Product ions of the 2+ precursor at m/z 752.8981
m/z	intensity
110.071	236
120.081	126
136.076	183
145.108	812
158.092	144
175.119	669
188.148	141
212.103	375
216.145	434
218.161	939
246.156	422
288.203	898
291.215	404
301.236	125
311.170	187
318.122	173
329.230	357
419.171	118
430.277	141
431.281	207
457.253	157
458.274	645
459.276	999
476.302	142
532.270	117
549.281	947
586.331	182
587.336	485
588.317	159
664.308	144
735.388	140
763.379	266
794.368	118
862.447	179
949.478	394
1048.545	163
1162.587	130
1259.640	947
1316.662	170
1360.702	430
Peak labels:
| m/z | ion |
|---|---|
| 145.11 | intact tag |
| 158.09 | y1-NH3 |
| 175.12 | y1 |
| 212.10 | PN internal |
| 218.16 | a1 |
| 246.16 | b1 |
| 311.17 | PNV internal |
| 318.12 | y2-NH3 |
| 419.17 | y3-NH3 |
| 457.25 | b3 |
| 549.28 | y4 |
| 664.31 | y5 |
| 763.38 | y6 |
| 862.45 | y7 |
| 949.48 | y8 |
| 1048.55 | y9 |
| 1162.59 | y10 |
| 1259.64 | y11 |
Candidate sequences:
  (itraq4)-TPNVSVVDLTC(cam)R	0.99
PTMs: an iTRAQ 4-plex tag on the N-terminus and carbamidomethylation on C11 | Calculated mass: 1503.7837 Da | Error: -1.4 ppm | Matched intensity: 51%

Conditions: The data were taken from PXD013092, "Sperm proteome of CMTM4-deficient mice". Species sampled: Mus musculus. The sample: material: sperm; itraq mix: Cmtm4 knockout and wild type. Protease used: trypsin. MS used: Q Exactive.